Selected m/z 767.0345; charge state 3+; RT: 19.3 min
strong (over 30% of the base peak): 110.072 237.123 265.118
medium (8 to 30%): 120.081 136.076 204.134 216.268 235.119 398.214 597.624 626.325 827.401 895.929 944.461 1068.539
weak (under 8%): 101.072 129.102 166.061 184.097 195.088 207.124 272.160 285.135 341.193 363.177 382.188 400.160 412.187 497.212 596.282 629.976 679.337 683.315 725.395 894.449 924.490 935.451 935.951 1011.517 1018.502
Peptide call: TYFPHFDVSHGSAQVK(+100.02)GHGK
How sure: 0.99
Cleavages seen: 12 of 19
Stretches of unproven order: T1-Y2, F6-H10, A13-Q14, G19-K20
Interpreted peaks: 101.072 = Q immonium; 110.072 = H immonium; 120.081 = F immonium; 129.102 = y1-H2O; 136.076 = Y immonium; 195.088 = internal-HG; 204.134 = y2; 207.124 = internal-PH-CO; 235.119 = internal-PH; 237.123 = a2; 265.118 = b2; 285.135 = internal-HF; 341.193 = y3; 382.188 = internal-FPH; 398.214 = y4; 400.160 = internal-HFD; 412.187 = b3; 497.212 = internal-PHFD; 596.282 = internal-PHFDV; 626.325 = y5; 629.976 = y17 3+; 683.315 = internal-PHFDVS; 725.395 = y6; 827.401 = y15 2+; 895.929 = y16 2+; 924.490 = y8; 935.451 = y17-H2O 2+; 935.951 = y17-NH3 2+; 944.461 = y17 2+; 1011.517 = y9; 1068.539 = y10

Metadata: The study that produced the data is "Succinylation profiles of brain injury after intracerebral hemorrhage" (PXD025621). The biological material was derived from Mus musculus. Experimental condition: strain: C57BL/6; material: brain tissue; treatment: sham (saline injection); time: 3 days after surgery; extract: succinyllysine-enriched peptides. Peptides were generated by digestion with trypsin. Spectra were acquired by HCD fragmentation; the instrument was Q Exactive HF.